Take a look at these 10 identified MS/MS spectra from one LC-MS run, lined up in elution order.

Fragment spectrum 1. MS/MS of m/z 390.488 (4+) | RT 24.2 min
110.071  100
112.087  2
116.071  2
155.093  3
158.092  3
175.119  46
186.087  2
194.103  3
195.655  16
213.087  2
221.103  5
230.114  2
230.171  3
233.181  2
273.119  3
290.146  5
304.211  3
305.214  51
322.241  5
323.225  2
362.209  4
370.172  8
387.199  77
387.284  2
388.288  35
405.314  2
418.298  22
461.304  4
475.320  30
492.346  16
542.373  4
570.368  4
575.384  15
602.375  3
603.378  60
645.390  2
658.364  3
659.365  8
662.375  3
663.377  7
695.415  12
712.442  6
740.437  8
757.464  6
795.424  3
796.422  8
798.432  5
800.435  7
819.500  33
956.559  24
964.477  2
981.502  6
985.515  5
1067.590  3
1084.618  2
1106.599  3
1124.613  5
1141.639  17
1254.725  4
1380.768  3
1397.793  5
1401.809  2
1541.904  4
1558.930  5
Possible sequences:
1. (tmtpro)-IGQHK(tmtpro)PDR (firm)
Explained intensity: 73%
Precursor neutral mass: 1557.923 Da
Residues whose order the peaks leave open: none
Fragment matches: {"110.071": "immonium H", "387.199": "y3", "603.378": "b3", "305.214": "whole tag", "175.119": "y1", "819.500": "y4", "475.320": "b2", "956.559": "y5", "418.298": "b1", "1141.639": "y7", "575.384": "a3", "740.437": "b4", "370.172": "y3-NH3", "712.442": "a4", "1558.930": "parent", "1124.613": "y7-NH3", "290.146": "y2", "542.373": "int(HK(tmtpro)-CO)", "570.368": "int(HK(tmtpro))", "362.209": "y6+++", "273.119": "y2-NH3", "158.092": "y1-NH3", "1067.590": "y6-NH3", "194.103": "y3++", "213.087": "int(PD)", "1084.618": "y6", "186.087": "int(GQ)", "112.087": "immonium R-NH3", "645.390": "int(K(tmtpro)PD)"}

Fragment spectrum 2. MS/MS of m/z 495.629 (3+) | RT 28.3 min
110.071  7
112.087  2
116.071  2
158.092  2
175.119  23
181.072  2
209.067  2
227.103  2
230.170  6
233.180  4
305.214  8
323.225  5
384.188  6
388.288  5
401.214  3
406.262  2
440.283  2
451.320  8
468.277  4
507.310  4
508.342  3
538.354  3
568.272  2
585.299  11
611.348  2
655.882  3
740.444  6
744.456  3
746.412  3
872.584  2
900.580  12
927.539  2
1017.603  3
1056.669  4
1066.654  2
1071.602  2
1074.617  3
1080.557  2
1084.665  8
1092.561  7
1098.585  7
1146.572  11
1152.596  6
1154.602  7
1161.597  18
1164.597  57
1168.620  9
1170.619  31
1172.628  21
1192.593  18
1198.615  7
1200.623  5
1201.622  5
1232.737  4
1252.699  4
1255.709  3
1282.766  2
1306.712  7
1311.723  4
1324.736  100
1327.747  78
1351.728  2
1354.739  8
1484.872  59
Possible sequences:
1. (tmtpro)-YK(tmtpro)PSPER (good)
Explained intensity: 24%
Precursor neutral mass: 1483.865 Da
Residues whose order the peaks leave open: P3-S4, P5-E6
Fragment matches: {"1484.872": "parent", "175.119": "y1", "900.580": "b2", "585.299": "y5", "1084.665": "b4", "305.214": "whole tag", "384.188": "y3-NH3", "468.277": "b1", "1056.669": "a4", "1017.603": "y6", "655.882": "b6++", "401.214": "y3", "440.283": "a1", "568.272": "y5-NH3", "158.092": "y1-NH3", "1066.654": "b4-H2O", "112.087": "immonium R-NH3", "872.584": "a2"}

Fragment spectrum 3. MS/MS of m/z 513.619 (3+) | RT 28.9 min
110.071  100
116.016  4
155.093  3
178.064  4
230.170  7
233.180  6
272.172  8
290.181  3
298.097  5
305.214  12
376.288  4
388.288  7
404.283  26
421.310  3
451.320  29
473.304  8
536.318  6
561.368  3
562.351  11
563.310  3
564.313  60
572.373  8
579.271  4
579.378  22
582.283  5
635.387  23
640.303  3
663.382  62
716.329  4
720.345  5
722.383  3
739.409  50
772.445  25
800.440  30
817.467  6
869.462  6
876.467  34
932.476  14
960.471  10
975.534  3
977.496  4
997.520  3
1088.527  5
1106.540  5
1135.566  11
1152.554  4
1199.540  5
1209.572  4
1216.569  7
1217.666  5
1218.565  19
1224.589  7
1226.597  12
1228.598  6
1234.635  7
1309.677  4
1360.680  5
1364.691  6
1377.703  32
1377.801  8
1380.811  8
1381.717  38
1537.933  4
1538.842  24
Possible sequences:
1. (tmtpro)-VC(cam)VHC(cam)QK(tmtpro) (firm)
Explained intensity: 66%
Precursor neutral mass: 1537.835 Da
Residues whose order the peaks leave open: none
Fragment matches: {"110.071": "immonium H", "663.382": "b3", "564.313": "b2", "739.409": "y3", "876.467": "y4", "800.440": "b4", "451.320": "y1", "404.283": "b1", "772.445": "a4", "1538.842": "parent", "635.387": "a3", "579.378": "y2", "932.476": "a5", "305.214": "whole tag", "562.351": "y2-NH3", "1135.566": "y6", "960.471": "b5", "536.318": "a2", "1088.527": "b6", "298.097": "int(HC(cam))", "376.288": "a1", "975.534": "y5", "561.368": "y2-H2O", "722.383": "y3-NH3"}

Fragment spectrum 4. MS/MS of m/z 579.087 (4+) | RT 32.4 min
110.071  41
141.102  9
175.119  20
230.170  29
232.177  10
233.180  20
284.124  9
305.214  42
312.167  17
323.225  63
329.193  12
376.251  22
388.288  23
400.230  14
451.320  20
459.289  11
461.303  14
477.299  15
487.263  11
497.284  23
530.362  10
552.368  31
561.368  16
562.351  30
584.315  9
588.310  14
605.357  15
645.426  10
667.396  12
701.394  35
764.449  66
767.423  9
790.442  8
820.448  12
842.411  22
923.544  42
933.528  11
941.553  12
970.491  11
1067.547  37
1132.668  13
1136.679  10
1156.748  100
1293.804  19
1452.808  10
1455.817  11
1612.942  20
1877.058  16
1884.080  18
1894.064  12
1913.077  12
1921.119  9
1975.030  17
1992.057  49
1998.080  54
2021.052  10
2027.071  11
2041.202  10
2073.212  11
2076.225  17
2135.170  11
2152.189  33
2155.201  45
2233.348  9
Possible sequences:
1. (tmtpro)-RAPGQK(tmtpro)PGPDLTSAPGR (good)
Explained intensity: 17%
Precursor neutral mass: 2312.319 Da
Residues whose order the peaks leave open: R1-K6, G8-D10, P15-G16
Fragment matches: {"305.214": "whole tag", "1067.547": "y11", "701.394": "y7", "1612.942": "b10", "175.119": "y1", "312.167": "y3-NH3", "588.310": "y6", "400.230": "y4", "329.193": "y3", "487.263": "y5", "970.491": "y10"}

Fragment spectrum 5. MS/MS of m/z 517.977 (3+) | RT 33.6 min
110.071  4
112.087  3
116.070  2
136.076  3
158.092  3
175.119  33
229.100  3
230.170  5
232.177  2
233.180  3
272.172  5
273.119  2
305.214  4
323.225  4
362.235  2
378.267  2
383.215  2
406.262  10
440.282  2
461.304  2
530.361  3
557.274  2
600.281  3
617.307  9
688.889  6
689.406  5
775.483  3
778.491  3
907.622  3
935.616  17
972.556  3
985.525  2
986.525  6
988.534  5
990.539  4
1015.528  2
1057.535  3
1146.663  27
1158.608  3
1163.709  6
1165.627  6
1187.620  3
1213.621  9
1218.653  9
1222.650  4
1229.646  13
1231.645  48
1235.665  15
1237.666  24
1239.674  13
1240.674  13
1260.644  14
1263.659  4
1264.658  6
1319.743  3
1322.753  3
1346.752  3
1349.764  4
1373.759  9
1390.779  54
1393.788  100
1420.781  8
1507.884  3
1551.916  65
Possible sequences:
1. (tmtpro)-TPK(tmtpro)PMVDR (firm)
Explained intensity: 30%
Precursor neutral mass: 1550.909 Da
Residues whose order the peaks leave open: P2-K3, P4-M5, V6-D7
Fragment matches: {"1551.916": "parent", "175.119": "y1", "1146.663": "y7", "935.616": "b3", "406.262": "b1", "617.307": "y5", "1163.709": "b5", "689.406": "b7++", "305.214": "whole tag", "112.087": "immonium R-NH3", "158.092": "y1-NH3", "907.622": "a3", "600.281": "y5-NH3", "273.119": "y2-NH3", "378.267": "a1"}

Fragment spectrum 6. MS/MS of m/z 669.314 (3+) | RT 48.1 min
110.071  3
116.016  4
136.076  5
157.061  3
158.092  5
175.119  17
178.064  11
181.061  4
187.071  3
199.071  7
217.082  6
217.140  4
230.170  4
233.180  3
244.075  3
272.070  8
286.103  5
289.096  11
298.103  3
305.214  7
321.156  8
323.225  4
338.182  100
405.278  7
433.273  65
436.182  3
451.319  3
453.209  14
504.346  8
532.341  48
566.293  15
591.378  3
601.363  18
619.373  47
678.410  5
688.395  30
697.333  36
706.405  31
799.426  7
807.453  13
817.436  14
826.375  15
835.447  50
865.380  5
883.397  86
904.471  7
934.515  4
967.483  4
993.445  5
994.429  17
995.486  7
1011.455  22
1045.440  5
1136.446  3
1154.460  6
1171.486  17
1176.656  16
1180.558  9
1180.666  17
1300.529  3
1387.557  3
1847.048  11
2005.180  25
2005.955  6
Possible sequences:
1. (tmtpro)-QVSSEC(cam)QGEMLDYR (firm)
Explained intensity: 82%
Precursor neutral mass: 2004.920 Da
Residues whose order the peaks leave open: none
Fragment matches: {"338.182": "y2", "883.397": "y7", "433.273": "b1", "835.447": "b5", "532.341": "b2", "619.373": "b3", "697.333": "y5", "706.405": "b4", "688.395": "b4-H2O", "1011.455": "y8", "601.363": "b3-H2O", "1171.486": "y9", "175.119": "y1", "994.429": "y8-NH3", "566.293": "y4", "826.375": "y6", "453.209": "y3", "817.436": "b5-H2O", "807.453": "a5", "289.096": "int(C(cam)Q)", "1180.558": "b8", "321.156": "y2-NH3", "504.346": "a2", "199.071": "int(SE-H2O)", "305.214": "whole tag", "995.486": "b6", "405.278": "a1", "217.082": "int(SE)", "1154.460": "y9-NH3", "993.445": "y8-H2O", "678.410": "a4", "136.076": "immonium Y", "865.380": "y7-H2O", "158.092": "y1-NH3", "967.483": "a6", "591.378": "a3", "436.182": "y3-NH3", "187.071": "int(GE)", "1387.557": "y11", "1300.529": "y10"}

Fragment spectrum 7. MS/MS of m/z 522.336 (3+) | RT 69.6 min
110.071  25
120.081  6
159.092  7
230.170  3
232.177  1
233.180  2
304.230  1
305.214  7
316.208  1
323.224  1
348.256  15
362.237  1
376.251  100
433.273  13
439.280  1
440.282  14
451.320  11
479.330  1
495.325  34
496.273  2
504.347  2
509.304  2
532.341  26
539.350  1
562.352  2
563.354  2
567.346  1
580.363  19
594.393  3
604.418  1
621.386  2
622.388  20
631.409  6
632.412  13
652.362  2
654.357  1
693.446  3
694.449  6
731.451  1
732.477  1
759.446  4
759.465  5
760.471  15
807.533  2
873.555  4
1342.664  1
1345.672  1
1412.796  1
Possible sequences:
1. (tmtpro)-QVVQLIEK(tmtpro) (firm)
Explained intensity: 24%
Precursor neutral mass: 1563.986 Da
Residues whose order the peaks leave open: none
Fragment matches: {"532.341": "b2", "580.363": "y2", "433.273": "b1", "451.320": "y1", "305.214": "whole tag", "631.409": "b3", "759.465": "b4", "693.446": "y3", "504.347": "a2", "562.352": "y2-H2O"}

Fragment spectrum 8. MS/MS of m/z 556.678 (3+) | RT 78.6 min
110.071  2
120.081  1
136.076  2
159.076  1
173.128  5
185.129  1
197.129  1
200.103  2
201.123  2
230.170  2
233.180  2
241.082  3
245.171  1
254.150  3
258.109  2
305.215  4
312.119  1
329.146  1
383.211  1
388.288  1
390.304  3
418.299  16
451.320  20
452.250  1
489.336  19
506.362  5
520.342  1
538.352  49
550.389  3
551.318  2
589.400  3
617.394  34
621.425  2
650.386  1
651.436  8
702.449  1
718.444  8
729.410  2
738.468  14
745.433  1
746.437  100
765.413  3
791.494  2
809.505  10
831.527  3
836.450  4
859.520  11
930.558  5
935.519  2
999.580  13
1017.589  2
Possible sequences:
1. (tmtpro)-IAQEIASLSK(tmtpro) (firm)
Explained intensity: 88%
Precursor neutral mass: 1667.012 Da
Residues whose order the peaks leave open: none
Fragment matches: {"746.437": "b4", "538.352": "y2", "617.394": "b3", "451.320": "y1", "489.336": "b2", "418.299": "b1", "738.468": "y4", "999.580": "b7-H2O", "859.520": "b5", "809.505": "y5", "651.436": "y3", "718.444": "a4", "173.128": "int(SL-CO)", "930.558": "b6", "305.215": "whole tag", "390.304": "a1", "831.527": "a5", "589.400": "a3", "729.410": "b4-NH3", "791.494": "y5-H2O", "258.109": "int(QE)", "1017.589": "b7", "201.123": "int(SL)", "200.103": "int(AQ)", "329.146": "int(AQE)", "159.076": "int(AS)", "520.342": "y2-H2O", "185.129": "int(IA)"}

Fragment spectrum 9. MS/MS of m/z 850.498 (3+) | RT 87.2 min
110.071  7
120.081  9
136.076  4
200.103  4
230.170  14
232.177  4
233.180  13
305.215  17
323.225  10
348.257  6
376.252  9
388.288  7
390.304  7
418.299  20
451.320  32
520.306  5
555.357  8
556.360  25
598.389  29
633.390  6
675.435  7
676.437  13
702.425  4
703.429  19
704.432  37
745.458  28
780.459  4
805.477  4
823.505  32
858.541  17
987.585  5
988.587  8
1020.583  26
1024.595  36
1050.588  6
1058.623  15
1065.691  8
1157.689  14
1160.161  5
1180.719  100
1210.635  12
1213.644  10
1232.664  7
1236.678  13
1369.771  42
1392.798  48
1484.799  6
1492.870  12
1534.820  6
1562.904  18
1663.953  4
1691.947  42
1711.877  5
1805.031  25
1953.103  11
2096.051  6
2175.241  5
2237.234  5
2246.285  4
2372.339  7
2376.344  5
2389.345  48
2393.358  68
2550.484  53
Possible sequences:
1. (tmtpro)-AGSLK(tmtpro)DPDVAELFFK(tmtpro) (firm)
Explained intensity: 45%
Precursor neutral mass: 2548.472 Da
Residues whose order the peaks leave open: G2-S3, P7-D8
Fragment matches: {"1180.719": "b6", "1392.798": "b8", "1369.771": "y9", "1691.947": "b11", "451.320": "y1", "598.389": "y2", "745.458": "y3", "1805.031": "b12", "1562.904": "b10", "858.541": "y4", "305.215": "whole tag", "1058.623": "y6", "1157.689": "y7", "120.081": "immonium F", "376.252": "b1", "1065.691": "b5", "348.257": "a1", "633.390": "b4", "1484.799": "y10", "520.306": "b3", "987.585": "y5", "1663.953": "a11"}

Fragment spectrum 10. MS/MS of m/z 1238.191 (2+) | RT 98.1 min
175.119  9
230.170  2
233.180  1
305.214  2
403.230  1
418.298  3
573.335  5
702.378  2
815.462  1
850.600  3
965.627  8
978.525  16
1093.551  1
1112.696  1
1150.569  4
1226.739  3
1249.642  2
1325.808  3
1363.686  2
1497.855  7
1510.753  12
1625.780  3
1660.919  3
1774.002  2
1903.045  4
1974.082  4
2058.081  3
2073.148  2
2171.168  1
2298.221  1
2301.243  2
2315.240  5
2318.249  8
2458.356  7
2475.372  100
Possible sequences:
1. (tmtpro)-LK(tmtpro)DFNVGDYIEAVLDR (firm)
Explained intensity: 89%
Precursor neutral mass: 2474.367 Da
Residues whose order the peaks leave open: L14-D15
Fragment matches: {"2475.372": "parent", "978.525": "y8", "1510.753": "y13", "175.119": "y1", "965.627": "b3", "1497.855": "b8", "573.335": "y5", "1903.045": "b11", "1974.082": "b12", "1150.569": "y10", "1226.739": "b5", "2058.081": "y15", "1660.919": "b9", "1625.780": "y14", "1325.808": "b6", "418.298": "b1", "850.600": "b2", "1774.002": "b10", "1363.686": "y12", "1249.642": "y11", "2301.243": "b15", "305.214": "whole tag", "702.378": "y6", "2073.148": "b13", "1112.696": "b4", "815.462": "y7", "403.230": "y3", "1093.551": "y9"}

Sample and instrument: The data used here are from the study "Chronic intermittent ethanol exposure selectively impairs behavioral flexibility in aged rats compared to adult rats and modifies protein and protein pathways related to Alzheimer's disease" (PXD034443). The sample under study is from Rattus norvegicus. Young adult (8 weeks) and aged (70 weeks) rats received ethanol or water by gavage every other day ten times, then were tested for spatial memory and behavioral flexibility. Hippocampal proteomes and phosphoproteomes were compared between ethanol- and water-treated rats within each age group using TMTpro multiplexing, with one plex per age group fractionated into many runs. Digested with trypsin. Instrument for these spectra: Q Exactive HF.